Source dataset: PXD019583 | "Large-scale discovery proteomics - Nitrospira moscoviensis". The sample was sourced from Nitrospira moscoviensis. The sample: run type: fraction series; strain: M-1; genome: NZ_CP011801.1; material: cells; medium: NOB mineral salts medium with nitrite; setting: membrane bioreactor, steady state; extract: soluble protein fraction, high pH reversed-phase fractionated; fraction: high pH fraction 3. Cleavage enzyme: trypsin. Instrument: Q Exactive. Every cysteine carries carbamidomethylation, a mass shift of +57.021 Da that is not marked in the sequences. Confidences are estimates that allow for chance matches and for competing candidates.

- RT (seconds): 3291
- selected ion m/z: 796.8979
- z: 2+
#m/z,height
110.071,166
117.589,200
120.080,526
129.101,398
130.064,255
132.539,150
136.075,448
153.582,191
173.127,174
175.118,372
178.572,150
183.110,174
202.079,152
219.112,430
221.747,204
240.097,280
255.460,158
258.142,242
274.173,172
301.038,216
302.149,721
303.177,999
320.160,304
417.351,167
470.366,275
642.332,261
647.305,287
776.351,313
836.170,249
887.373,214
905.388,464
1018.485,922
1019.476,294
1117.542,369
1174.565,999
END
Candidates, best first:
1. FATVGVLEETQDQR: 99%
Mods: none
Chemical formula: C68H109N19O25
Share of listed intensity explained: 60%
Cleavages seen: 10 of 13
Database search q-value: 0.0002
Protein's organism: Nitrospira moscoviensis
What each peak is:
175.118 → y1
303.177 → y2
647.305 → y5
776.351 → y6
905.388 → y7
1018.485 → y8
1117.542 → y9
1174.565 → y10
219.112 → b2
320.160 → b3
887.373 → y7-H2O
302.149 → b3-H2O
258.142 → int. TVG
120.080 → imm. F